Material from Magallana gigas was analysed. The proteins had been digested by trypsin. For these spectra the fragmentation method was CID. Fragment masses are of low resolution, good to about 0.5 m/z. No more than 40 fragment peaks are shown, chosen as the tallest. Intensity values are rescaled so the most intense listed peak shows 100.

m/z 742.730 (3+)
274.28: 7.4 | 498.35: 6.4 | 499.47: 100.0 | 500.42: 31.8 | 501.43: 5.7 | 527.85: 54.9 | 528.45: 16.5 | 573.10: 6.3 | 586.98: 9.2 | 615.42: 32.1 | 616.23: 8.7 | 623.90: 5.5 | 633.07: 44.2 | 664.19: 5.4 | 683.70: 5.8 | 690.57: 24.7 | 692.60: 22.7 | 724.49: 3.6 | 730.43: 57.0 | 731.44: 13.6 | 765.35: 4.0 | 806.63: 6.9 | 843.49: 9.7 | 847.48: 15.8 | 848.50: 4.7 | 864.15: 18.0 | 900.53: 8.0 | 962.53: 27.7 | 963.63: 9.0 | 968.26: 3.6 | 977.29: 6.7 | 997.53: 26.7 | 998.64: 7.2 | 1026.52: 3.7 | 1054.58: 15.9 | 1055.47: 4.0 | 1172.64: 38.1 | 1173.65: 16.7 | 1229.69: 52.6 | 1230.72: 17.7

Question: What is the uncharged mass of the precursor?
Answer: (m/z − 1.00728) × 3 = 2225.168 Da.

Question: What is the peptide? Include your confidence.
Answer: LGLVDHLVDPLGPGIDDPEVR
Match confidence: 99%

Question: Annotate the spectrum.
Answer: 274.28 [y2], 498.35 [b5], 499.47 [y9^2], 527.85 [y10^2], 586.98 [b11^2], 615.42 [y5], 616.23 [y5+i], 623.90 [y12-H2O^2], 633.07 [y12^2], 664.19 [b13^2], 690.57 [y13^2], 692.60 [b14^2], 730.43 [y6], 731.44 [y6+i], 806.63 [b16^2], 843.49 [y7], 847.48 [b8], 848.50 [b8+i], 864.15 [b17^2], 900.53 [y8], 962.53 [b9], 963.63 [b9+i], 968.26 [b19-H2O^2], 977.29 [b19^2], 997.53 [y9], 998.64 [y9+i], 1026.52 [b20^2], 1054.58 [y10], 1055.47 [y10+i], 1172.64 [b11], 1173.65 [b11+i], 1229.69 [b12], 1230.72 [b12+i]